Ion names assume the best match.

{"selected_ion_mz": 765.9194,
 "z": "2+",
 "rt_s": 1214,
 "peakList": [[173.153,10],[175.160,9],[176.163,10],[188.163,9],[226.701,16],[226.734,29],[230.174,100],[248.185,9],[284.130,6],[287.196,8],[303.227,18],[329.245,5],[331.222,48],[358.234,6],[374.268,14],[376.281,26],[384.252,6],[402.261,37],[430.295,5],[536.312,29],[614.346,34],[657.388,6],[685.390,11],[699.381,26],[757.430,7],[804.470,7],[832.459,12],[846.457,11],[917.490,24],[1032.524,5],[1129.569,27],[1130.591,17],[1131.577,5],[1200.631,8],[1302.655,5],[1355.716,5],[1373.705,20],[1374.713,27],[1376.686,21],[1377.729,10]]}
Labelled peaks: 376.281 (y1), 536.312 (y2), 699.381 (y3), 846.457 (y4), 917.490 (y5), 1032.524 (y6), 1129.569 (y7), 1200.631 (y8), 331.222 (b1), 402.261 (b2), 614.346 (b4), 685.390 (b5), 832.459 (b6), 384.252 (b2-H2O), 303.227 (a1), 374.268 (a2), 657.388 (a5), 804.470 (a6), 284.130 (internal-APD), 230.174 (intact tag)
Interpretation: (+229.16)-TAPDAFYC(+57.02)K(+229.16) (high)
Modifications: a TMT 6/10/11-plex tag on the N-terminus, carbamidomethylation on C8 and a TMT 6/10/11-plex tag on K9; Monoisotopic mass: 1529.7954 Da; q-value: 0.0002

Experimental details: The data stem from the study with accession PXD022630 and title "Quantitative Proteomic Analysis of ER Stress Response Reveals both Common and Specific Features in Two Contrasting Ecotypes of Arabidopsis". The sample originates from Arabidopsis thaliana. Whole 9-day-old seedlings treated 12 h with 5 µg/mL tunicamycin or untreated; urea lysis, TCA precipitation, trypsin digestion, TMT labelling, high-pH reverse-phase fractionation, nanoLC-MS/MS on Q Exactive Plus. Digestion was done with trypsin. MS/MS fragmentation: HCD.